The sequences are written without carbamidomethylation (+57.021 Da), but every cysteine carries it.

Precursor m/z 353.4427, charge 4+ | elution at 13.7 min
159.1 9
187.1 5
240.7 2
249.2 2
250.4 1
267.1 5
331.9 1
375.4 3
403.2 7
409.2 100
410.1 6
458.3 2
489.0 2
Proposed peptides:
- SVFTVKPGDAPHR (0.90)
Elemental formula: C63H99N19O18; Calculated mass: 1409.7415 Da; Error: +0.1 ppm; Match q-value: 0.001; Protein match: 60S ribosomal protein L6 (LINF_150018200, A0A6L0WWK5); Residues: 180-192; Taxon: Leishmania infantum; Measured neutral mass: 1409.742 Da
Peak identities: [(409.2, "y3"), (240.7, "y4^2+"), (375.4, "y7^2+"), (187.1, "b2"), (159.1, "a2"), (410.1, "y3 13C")]

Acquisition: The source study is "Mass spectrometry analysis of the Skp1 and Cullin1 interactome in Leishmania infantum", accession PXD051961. The sample was taken from Leishmania infantum. Affinity purification–mass spectrometry was used to define the interactomes of the Cullin-1-RING ligase components SKP1 and CUL1 in Leishmania infantum promastigotes. Lines expressing endogenously tagged 3xmyc-mCherry::SKP1 or 3xmyc-mCherry::CUL1 (three replicates each) were immunoprecipitated with anti-myc beads and compared to the untagged parental Cas9 T7 line (two replicates) as a negative control. Sample details: material: promastigote cells; genotype: parental Cas9 T7 (untagged control); treatment: anti-myc pull-down, no bait (control); extract: anti-myc immunoprecipitate, on-bead tryptic digest. The protease here was trypsin. The spectra come from LTQ Orbitrap Velos, and fragmentation was by CID. Low-resolution MS/MS; allow 0.5 m/z on fragment masses.